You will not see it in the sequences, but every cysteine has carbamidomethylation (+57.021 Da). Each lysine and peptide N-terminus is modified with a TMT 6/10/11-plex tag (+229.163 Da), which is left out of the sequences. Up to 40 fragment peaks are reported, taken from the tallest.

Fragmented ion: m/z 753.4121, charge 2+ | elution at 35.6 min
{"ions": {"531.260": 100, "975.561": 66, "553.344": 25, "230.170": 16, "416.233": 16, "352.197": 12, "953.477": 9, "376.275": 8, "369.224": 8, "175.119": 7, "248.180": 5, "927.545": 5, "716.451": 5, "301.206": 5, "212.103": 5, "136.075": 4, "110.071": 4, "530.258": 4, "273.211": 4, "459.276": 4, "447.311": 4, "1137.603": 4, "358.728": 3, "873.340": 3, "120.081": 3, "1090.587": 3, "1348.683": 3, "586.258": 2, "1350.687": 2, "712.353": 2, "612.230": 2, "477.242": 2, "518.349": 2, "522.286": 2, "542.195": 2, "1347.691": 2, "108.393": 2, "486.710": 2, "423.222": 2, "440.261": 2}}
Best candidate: ADDPPLDLAPPR [99%]
Intensity explained: 77%
Bonds covered: 7 of 11
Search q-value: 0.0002
Protein: Type I-E CRISPR-associated protein Cse1/CasA (casA, A0ABX6NCD6)
Position in protein: 31-42
Measured neutral mass: 1504.810 Da
Residues the ladder does not order: P4-D7
Matched peaks: 175.119 = y1, 230.170 = cleaved tag, 273.211 = a1, 301.206 = b1, 352.197 = y3-NH3, 369.224 = y3, 416.233 = b2, 423.222 = int. DPPL, 440.261 = y4, 531.260 = b3, 553.344 = y5, 953.477 = b7, 975.561 = y9, 1090.587 = y10, 1137.603 = b9

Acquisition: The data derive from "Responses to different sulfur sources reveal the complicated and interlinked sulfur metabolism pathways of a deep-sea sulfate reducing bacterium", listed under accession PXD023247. Source species: Oceanidesulfovibrio marinus. The sample: run type: fraction series; strain: CS1; material: cells. Cleaved with trypsin. Peptides were fragmented with HCD and the spectra were recorded on Q Exactive Plus.